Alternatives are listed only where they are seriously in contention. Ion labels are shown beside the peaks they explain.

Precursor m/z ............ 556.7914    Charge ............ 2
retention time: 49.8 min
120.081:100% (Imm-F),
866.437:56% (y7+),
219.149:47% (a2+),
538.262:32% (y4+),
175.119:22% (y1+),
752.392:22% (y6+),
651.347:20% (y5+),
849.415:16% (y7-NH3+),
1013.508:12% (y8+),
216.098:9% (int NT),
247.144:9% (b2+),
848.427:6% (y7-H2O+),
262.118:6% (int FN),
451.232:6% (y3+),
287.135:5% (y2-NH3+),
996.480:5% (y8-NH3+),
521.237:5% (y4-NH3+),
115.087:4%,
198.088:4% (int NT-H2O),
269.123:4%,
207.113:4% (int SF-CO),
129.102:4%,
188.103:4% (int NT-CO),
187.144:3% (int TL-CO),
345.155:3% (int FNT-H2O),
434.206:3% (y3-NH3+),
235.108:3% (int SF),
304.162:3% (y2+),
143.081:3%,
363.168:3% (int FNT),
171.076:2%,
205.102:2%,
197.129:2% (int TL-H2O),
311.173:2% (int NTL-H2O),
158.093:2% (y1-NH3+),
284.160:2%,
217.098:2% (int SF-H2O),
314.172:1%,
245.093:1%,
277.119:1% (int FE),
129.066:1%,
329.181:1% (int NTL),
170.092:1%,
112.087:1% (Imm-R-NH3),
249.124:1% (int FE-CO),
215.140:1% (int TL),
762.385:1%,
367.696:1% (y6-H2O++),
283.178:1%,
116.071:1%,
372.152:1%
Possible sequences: {"VFNTLSFER": "99%"}
Modifications: none; Theoretical neutral mass: 1111.5662 Da; Precursor error: +1.8 ppm; Cleavages seen: 8 of 8; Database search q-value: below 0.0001

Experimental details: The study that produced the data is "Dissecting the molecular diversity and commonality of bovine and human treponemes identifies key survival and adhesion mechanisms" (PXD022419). Recorded for this sample: material: cell pellet. The digesting enzyme was trypsin. Recorded on Q Exactive.